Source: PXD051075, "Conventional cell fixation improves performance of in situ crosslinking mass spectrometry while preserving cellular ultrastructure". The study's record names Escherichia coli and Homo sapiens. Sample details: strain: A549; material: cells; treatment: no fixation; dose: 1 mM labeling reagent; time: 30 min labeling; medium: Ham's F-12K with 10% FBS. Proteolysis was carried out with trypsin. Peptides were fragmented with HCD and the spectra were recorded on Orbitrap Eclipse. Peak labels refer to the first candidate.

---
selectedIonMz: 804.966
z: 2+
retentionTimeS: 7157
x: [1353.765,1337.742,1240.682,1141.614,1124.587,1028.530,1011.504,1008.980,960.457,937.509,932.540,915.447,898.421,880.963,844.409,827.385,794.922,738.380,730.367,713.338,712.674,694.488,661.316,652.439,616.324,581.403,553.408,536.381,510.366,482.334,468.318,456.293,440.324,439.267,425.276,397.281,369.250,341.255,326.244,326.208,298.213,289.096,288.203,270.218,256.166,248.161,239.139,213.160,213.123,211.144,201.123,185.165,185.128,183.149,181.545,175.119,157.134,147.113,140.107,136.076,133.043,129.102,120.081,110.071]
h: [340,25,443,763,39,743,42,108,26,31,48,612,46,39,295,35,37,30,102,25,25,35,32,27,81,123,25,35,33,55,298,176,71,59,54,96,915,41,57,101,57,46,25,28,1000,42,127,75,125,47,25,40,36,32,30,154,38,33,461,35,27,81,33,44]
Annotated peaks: Imm-C(cam) 133.043; internal LA-CO 157.134; y_1+ 175.119; internal LA 185.128; internal LV-CO 185.165; internal LV 213.160; b_2-NH3+ 239.139; b_2+ 256.166; internal K[Propionyl]L-CO 270.218; y_2+ 288.203; internal K[Propionyl]L 298.213; internal LVI 326.244; a_3+ 341.255; b_3+ 369.250; internal K[Propionyl]LV 397.281; y_4-NH3+ 439.267; a_4+ 440.324; y_4+ 456.293; b_4+ 468.318; internal K[Propionyl]LVI 510.366; a_5+ 553.408; b_5+ 581.403; y_5+ 616.324; b_6+ 694.488; y_6-NH3+ 713.338; y_6+ 730.367; y_7-NH3+ 827.385; y_7+ 844.409; y_8-NH3+ 898.421; y_8+ 915.447; y_9-NH3+ 1011.504; y_9+ 1028.530; y_10-NH3+ 1124.587; y_10+ 1141.614; y_11+ 1240.682; y_12+ 1353.765
Best candidate: AK[Propionyl]LVILANNC[Carbamidomethyl]PALR (very likely, 90%)
Elemental formula: C71H125N21O19S | Backbone bonds with an ion: 11 of 13 | Precursor neutral mass: 1607.917 Da | Order taken from the database: A1-K2, P11-A12